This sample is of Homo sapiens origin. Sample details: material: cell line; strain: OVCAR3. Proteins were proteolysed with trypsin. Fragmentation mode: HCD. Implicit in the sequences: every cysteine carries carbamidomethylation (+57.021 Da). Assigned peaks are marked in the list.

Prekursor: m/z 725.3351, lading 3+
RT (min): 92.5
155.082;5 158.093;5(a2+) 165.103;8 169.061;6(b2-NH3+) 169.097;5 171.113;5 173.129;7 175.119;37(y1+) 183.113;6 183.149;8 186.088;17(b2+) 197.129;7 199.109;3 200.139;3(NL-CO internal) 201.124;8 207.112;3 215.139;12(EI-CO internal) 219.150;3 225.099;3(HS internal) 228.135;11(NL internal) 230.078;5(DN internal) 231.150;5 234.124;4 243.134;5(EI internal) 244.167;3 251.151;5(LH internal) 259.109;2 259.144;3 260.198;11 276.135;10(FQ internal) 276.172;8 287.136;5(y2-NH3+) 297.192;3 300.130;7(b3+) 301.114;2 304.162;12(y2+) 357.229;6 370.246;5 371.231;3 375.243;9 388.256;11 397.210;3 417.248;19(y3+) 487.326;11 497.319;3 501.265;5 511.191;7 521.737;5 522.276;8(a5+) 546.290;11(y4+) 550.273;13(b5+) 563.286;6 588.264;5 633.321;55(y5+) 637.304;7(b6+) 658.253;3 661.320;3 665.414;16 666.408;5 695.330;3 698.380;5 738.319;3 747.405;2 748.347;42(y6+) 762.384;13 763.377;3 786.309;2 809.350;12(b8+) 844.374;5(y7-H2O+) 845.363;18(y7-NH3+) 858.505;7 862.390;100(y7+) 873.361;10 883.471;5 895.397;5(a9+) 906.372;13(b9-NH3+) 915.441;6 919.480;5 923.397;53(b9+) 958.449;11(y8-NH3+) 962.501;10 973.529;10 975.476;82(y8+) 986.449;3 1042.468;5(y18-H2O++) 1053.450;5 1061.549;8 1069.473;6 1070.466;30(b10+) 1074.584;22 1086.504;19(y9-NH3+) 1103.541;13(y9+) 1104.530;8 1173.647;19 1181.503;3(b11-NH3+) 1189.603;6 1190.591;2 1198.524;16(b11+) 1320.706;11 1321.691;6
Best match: ANNLHSGDNFQLNDSEIER as its M+1 isotope
Match probability: 0.90
Competing matches: none in contention
Molecular formula: C89H137N29O35 | Intensity explained: 64% | Cleavages seen: 15 of 18 | Taxon: Homo sapiens | Order not fixed by the main ion series: A1-N2, L4-H5, G7-D8